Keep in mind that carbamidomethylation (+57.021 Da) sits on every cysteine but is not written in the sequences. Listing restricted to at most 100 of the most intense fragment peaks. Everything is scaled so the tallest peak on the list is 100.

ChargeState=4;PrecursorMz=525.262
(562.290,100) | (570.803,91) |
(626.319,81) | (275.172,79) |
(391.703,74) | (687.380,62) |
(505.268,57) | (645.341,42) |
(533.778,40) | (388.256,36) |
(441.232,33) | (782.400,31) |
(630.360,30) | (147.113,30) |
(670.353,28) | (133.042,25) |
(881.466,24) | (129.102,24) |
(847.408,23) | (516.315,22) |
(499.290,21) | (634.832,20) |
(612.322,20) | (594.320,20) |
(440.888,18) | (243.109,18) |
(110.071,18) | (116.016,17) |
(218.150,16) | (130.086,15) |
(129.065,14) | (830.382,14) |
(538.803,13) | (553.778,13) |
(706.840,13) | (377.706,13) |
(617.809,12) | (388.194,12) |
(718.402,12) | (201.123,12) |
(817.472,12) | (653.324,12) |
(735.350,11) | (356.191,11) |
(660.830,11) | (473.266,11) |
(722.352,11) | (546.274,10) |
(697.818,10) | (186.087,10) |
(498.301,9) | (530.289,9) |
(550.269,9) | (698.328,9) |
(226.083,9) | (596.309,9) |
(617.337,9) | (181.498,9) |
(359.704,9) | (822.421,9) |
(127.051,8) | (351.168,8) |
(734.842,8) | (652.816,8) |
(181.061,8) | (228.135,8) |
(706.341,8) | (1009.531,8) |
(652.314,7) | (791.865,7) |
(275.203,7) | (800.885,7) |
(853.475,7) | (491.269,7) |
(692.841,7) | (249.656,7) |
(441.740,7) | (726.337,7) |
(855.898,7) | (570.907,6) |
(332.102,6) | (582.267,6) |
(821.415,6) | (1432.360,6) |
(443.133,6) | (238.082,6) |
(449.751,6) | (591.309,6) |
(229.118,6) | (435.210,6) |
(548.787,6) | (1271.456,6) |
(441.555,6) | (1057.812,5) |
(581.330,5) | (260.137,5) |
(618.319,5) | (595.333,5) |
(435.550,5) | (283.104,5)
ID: M[Oxidation]REIVHVQGGQCGNQIGAK
ID confidence: firm
Mods: oxidation on M1 | Elemental formula: C85H144N30O28S2 | Matched intensity: 68% | Bond coverage: 15 of 18 | Organism: Toxoplasma gondii | Order not shown by the fragments: M1-I4
Peaks accounted for: [(562.290, "b10++"), (626.319, "b11++"), (275.172, "y3"), (391.703, "b6++"), (687.380, "y7"), (505.268, "b8++"), (645.341, "b5"), (533.778, "b9++"), (388.256, "y4"), (441.232, "b7++"), (782.400, "b6"), (630.360, "y6"), (147.113, "y1"), (670.353, "y7-NH3"), (133.042, "imm. C(cam)"), (881.466, "b7"), (129.102, "y1-H2O"), (847.408, "y8"), (516.315, "y5"), (499.290, "y5-NH3"), (243.109, "NQ internal"), (110.071, "imm. H"), (218.150, "y2"), (130.086, "y1-NH3"), (129.065, "GA internal"), (830.382, "y8-NH3"), (553.778, "b10-NH3++"), (706.840, "b12++ isotope"), (617.809, "b11-NH3++"), (718.402, "b6-CH4SO"), (201.123, "y2-NH3"), (817.472, "b7-CH4SO"), (735.350, "b13++ isotope"), (356.191, "b9+++"), (546.274, "b4"), (697.818, "b12-NH3++"), (186.087, "QG internal"), (498.301, "REIV internal"), (734.842, "b13++"), (228.135, "VQ internal"), (706.341, "b12++"), (1009.531, "b8"), (791.865, "b14++"), (853.475, "a7"), (726.337, "b13-NH3++"), (855.898, "b15++"), (332.102, "CGN internal")]

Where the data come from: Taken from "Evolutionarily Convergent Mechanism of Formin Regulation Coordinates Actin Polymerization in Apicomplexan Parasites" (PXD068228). Origin (species): Toxoplasma gondii ME49. The sample: strain: ME49; extract: in-gel tryptic digest. The peptides result from digestion with trypsin. The instrument in this experiment was Orbitrap Eclipse.